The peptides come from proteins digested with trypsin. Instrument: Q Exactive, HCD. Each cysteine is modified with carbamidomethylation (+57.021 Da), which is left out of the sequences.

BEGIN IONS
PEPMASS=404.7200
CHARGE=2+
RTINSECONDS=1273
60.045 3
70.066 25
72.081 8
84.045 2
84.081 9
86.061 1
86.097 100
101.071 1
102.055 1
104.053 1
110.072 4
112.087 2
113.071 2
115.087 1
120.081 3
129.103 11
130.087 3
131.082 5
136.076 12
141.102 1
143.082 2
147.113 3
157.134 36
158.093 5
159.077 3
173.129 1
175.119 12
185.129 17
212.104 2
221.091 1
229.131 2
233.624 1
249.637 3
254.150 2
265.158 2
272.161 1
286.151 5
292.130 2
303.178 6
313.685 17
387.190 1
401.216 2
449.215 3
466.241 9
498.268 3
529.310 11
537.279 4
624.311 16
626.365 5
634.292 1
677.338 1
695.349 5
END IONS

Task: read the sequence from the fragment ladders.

Since the precursor at m/z 404.7200 has charge 2+, its neutral mass is 807.425 Da.

Reading the y ions from the C-terminus, with water plus a proton (19.018) as the start:
y1 175.119: +156.101 = R
y? 303.178: +128.059 = a gap (could be Q, or A + G, in either order)
y? 466.241: +163.063 = Y
y? 537.279: +71.038 = A
y? 624.311: +87.032 = S
y? 695.349: +71.038 = A
Difference between MH+ and the last y ion: 113.08 = L/I

b ladder from the N-terminus, baseline proton = 1.007:
b2 185.129: +184.122 = a gap (could be A + L/I, in either order)
b3 272.161: +87.032 = S

Combined: LASAY[gap 128.059]R. These steps give only the mass of each gap. L = Leu or Ile.

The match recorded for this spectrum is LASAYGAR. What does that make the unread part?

The gap of 128.059 is GA, calculated 128.059.
Calculated mass 807.424 Da; observed 807.425 Da.

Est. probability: 99%
Peak annotations:
m/z 60.045: imm. S
m/z 86.097: imm. L/I
m/z 112.087: imm. R-NH3
m/z 131.082: AS-CO internal
m/z 136.076: imm. Y
m/z 157.134: a2
m/z 158.093: y1-NH3
m/z 159.077: AS internal
m/z 175.119: y1
m/z 185.129: b2
m/z 221.091: YG internal
m/z 229.131: y2-NH3
m/z 233.624: y4++
m/z 254.150: b3-H2O
m/z 272.161: b3
m/z 286.151: y3-NH3
m/z 292.130: AYG internal
m/z 303.178: y3
m/z 449.215: y4-NH3
m/z 466.241: y4
m/z 537.279: y5
m/z 624.311: y6
m/z 677.338: y7-H2O
m/z 695.349: y7